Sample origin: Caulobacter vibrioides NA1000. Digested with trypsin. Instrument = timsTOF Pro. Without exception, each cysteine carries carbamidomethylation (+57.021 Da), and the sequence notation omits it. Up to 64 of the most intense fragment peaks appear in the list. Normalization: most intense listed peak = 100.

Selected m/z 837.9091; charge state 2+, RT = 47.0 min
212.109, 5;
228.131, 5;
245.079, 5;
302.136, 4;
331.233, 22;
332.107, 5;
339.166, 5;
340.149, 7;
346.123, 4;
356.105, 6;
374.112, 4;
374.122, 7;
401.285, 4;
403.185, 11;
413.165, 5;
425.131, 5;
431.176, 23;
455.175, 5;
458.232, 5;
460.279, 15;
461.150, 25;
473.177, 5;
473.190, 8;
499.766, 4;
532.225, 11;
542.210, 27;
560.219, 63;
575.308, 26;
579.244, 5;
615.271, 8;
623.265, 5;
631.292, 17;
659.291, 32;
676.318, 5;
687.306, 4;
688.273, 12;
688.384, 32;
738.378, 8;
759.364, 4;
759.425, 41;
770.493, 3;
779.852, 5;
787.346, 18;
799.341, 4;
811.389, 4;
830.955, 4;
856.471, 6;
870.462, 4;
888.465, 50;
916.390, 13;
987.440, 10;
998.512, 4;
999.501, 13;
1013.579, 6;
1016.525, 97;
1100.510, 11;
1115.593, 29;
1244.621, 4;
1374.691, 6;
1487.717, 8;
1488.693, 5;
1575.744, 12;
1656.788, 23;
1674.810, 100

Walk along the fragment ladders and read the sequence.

Neutral mass 1673.804 Da (precursor m/z 837.9091, 2+).

With water plus a proton (19.018) as the starting point, the y ladder from the C-terminus reads:
y(n) 331.233: +312.215 = possibly R + R
y(n) 460.279: +129.046 = E
y(n) 575.308: +115.029 = D
y(n) 688.384: +113.076 = L/I
y(n) 759.425: +71.041 = A
y(n) 888.465: +129.040 = E
y(n) 1016.525: +128.060 = Q
y(n) 1115.593: +99.068 = V
y(n) 1244.621: +129.028 = E
y(n) 1488.693: +244.072 = possibly D + E, or M(+15.99) + P
y(n) 1575.744: +87.051 = S
Spacing between the final y ion and MH+: 99.07 = V

b series, read from the N-terminus, starting from a proton (1.007):
b(n) 302.136: +301.129 = an unresolved gap
b(n) 431.176: +129.040 = E
b(n) 560.219: +129.043 = E
b(n) 659.291: +99.072 = V
b(n) 787.346: +128.055 = Q
b(n) 916.390: +129.044 = E
b(n) 987.440: +71.050 = A
b(n) 1100.510: +113.070 = L/I

The complement of y 1488.693 lies 115.01 from b 302.136: D

Putting the steps together: VSDEEVQEALDE[gap 312.215]. This is not a full sequence. I and L are not distinguished.

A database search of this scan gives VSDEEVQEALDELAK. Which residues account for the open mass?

312.215 Da is LAK, whose residues add up to 312.216.
Peptide mass: 1673.800 Da (calculated).

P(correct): 99%
Ion assignments: 245.08 int DE; 302.14 b3; 331.23 y3; 332.11 int SDE; 374.12 int DEE; 403.19 a4; 413.17 b4-H2O; 431.18 b4; 460.28 y4; 461.15 int SDEE; 473.19 int DEEV; 499.77 y9-H2O++; 532.23 a5; 542.21 b5-H2O; 560.22 b5; 575.31 y5; 631.29 a6; 659.29 b6; 688.38 y6; 759.43 y7; 779.85 y14-NH3++; 787.35 b7; 870.46 y8-H2O; 888.47 y8; 916.39 b8; 987.44 b9; 998.51 y9-H2O; 999.50 y9-NH3; 1016.53 y9; 1100.51 b10; 1115.59 y10; 1244.62 y11; 1488.69 y13; 1575.74 y14; 1674.81 precursor